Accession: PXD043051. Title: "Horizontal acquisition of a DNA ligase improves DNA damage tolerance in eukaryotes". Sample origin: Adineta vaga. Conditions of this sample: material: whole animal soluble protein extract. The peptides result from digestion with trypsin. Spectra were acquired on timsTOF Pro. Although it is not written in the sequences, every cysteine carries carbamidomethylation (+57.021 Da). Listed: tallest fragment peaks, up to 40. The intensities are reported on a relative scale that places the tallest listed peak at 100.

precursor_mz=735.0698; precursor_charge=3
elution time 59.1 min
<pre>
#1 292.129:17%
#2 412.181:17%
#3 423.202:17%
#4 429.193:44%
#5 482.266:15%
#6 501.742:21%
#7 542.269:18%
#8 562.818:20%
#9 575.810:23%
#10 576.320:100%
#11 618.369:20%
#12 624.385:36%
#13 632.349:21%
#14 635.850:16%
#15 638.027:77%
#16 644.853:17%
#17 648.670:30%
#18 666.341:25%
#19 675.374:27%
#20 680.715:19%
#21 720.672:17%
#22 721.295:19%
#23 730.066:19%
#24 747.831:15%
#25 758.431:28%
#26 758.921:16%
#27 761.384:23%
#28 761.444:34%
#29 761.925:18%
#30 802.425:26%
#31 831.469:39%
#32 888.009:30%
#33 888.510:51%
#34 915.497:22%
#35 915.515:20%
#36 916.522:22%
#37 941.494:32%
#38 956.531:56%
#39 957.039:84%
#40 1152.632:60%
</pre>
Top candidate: YQHLFLIHPIEGHVQMLK
Chance of being right: 0.90
Alternatives: none close
Precursor mass error: +4.7 ppm; Matched intensity: 58%; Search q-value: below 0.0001; Neutral mass: 2202.188 Da; Order not shown by the fragments: F5-L6, P9-I10, E11-H13, V14-K18
Peak assignments:
y10^2 576.320
y16^2 iso1 957.039
y16^3 638.027
y16^2 956.531
y15^2 iso1 888.510
b3 429.193
y14^2 831.469
y8 941.494
y15^2 888.009
b6 802.425
b7 iso1 916.522
b7 915.515
y5 618.369
y17^3 680.715
b4 542.269
b2 292.129
y11^2 644.853
EGHV internal 423.202
y11-H2O^2 635.850